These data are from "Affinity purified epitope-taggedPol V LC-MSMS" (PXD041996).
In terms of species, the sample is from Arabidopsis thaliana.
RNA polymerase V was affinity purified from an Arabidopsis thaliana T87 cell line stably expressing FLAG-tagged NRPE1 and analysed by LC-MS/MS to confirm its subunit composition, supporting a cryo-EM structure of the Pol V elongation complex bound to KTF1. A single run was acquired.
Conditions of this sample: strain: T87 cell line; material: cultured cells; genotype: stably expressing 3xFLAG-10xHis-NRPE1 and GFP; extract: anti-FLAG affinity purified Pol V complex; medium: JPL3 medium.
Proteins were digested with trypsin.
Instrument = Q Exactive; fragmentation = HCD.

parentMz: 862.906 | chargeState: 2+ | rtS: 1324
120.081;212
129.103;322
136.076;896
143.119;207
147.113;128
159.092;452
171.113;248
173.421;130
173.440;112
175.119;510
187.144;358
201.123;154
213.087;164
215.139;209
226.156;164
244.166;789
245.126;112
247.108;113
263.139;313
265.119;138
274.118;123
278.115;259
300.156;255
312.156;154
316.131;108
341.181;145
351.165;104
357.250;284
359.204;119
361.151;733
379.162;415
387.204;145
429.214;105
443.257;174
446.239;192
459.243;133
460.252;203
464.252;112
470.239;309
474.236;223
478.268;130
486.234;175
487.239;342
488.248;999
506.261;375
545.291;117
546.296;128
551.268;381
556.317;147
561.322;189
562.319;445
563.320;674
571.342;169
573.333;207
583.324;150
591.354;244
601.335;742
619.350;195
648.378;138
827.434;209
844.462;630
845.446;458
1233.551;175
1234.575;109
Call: GGYTISDDSSGNKPDVI
Estimated confidence: 85%
Could also be: other (prob. 15%)
Modified residues: none
Residues whose order the peaks leave open: G1-Y3, S6-N12, P14-I17
Peak annotations:
y4 443.257
y5 571.342
y12 1233.551
b3 278.115
b4 379.162
b4-H2O 361.151
b5-H2O 474.236
a4 351.165
Imm-Y 136.076